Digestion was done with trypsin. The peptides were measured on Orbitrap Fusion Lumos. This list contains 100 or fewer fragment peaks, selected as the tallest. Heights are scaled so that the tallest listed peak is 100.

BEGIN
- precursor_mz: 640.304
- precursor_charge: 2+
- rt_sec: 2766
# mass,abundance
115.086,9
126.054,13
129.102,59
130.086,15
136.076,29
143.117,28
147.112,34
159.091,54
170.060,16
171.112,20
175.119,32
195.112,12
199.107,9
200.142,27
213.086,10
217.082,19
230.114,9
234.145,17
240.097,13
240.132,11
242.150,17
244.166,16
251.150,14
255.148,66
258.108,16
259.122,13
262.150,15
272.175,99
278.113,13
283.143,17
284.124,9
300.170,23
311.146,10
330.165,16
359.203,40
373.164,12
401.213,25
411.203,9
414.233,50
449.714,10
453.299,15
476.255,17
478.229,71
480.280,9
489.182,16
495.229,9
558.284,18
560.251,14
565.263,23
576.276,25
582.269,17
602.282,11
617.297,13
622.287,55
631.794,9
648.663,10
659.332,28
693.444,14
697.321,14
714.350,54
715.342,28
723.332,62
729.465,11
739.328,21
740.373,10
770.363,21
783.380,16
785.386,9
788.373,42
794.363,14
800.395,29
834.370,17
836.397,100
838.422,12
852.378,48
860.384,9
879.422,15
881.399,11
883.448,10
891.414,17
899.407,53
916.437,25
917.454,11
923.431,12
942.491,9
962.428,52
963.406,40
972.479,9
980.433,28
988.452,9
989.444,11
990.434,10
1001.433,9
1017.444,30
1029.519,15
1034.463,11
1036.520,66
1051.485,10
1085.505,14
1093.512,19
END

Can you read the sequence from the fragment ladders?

The precursor is at m/z 640.304, its charge is 2+, and its neutral mass is 1278.593 Da.

y series, read from the C-terminus, starting from water plus a proton (19.018):
y1 147.112: +128.094 = K
y2 234.145: +87.033 = S
y4 478.229: +244.084 = a gap, perhaps D + E, or M(+15.99) + P
y5 565.263: +87.034 = S
y6 622.287: +57.024 = G
y7 723.332: +101.045 = T
y8 852.378: +129.046 = E
y9 980.433: +128.055 = Q
y10 1093.512: +113.079 = L/I
From the last y ion to the whole peptide (MH+): 186.09 = W

b series | from N-terminus | start H+ (1.007):
b2 300.170: +299.163 = a gap, perhaps L/I + W
b? 715.342: +415.172 = residues not identified by this step

That gives WLQETGS[244.084 Da]SK; these steps do not settle the rest. Each L may be isoleucine.

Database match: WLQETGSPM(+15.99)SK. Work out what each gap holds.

Gap 244.084 -> PM(+15.99) (244.088)
Its calculated mass is 1278.591 Da, and the precursor gives 1278.593.

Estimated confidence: 0.99
Identified fragments:
y1-H2O: 129.102
y1-NH3: 130.086
y1: 147.112
imm(W): 159.091
y2: 234.145
a2: 272.175
b2: 300.170
b3-NH3: 411.203
y4-CH4SO: 414.233
y4: 478.229
y6-CH4SO: 558.284
y5: 565.263
y6: 622.287
prec-NH3²⁺: 631.794
y7-CH4SO: 659.332
b6-H2O: 697.321
b6: 715.342
y7: 723.332
y8-CH4SO: 788.373
y8-H2O: 834.370
y8: 852.378
y9-CH4SO: 916.437
y9-H2O: 962.428
y9-NH3: 963.406
y9: 980.433
y10-CH4SO: 1029.519
y10: 1093.512